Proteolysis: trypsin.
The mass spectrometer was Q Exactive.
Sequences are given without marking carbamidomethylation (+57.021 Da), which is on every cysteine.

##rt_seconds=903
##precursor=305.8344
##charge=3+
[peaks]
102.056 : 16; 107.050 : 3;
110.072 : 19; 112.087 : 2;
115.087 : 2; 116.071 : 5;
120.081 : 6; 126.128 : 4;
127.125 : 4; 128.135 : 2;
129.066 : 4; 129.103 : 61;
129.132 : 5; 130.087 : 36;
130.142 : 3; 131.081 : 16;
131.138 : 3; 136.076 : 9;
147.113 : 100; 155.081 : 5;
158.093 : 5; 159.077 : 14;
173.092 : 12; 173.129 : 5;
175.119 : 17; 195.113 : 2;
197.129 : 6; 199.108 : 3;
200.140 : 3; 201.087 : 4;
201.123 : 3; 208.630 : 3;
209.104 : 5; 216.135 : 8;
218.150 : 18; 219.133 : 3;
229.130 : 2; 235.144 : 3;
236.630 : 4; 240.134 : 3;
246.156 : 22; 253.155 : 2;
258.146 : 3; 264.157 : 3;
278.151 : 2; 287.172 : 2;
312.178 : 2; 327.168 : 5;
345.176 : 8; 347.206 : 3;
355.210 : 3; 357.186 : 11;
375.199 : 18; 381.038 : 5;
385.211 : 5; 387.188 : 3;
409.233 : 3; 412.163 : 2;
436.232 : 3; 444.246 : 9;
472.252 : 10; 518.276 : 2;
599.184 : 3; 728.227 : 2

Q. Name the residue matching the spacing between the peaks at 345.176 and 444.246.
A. It works out to 99.070, which fits valine (V) (residue mass 99.068).

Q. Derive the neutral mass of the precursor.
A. 914.481 Da, calculated as (m/z − 1.00728) × 3.

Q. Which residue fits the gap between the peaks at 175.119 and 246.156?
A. The distance between the peaks is 71.037, which fits the residue mass of alanine (A), 71.037.

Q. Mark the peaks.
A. 175.119 [y1]; 246.156 [y2]; 375.199 [y3]; 472.252 [y4]; 236.630 [y4^2]; 216.135 [b2]; 345.176 [b3]; 173.092 [b3^2]; 444.246 [b4]; 158.093 [y1-17]; 229.130 [y2-17]; 357.186 [y3-18]; 199.108 [b2-17]; 327.168 [b3-18]; 102.056 [imm(E)]; 112.087 [imm(R-17)]

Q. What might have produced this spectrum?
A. SKEVPEAR (almost certain)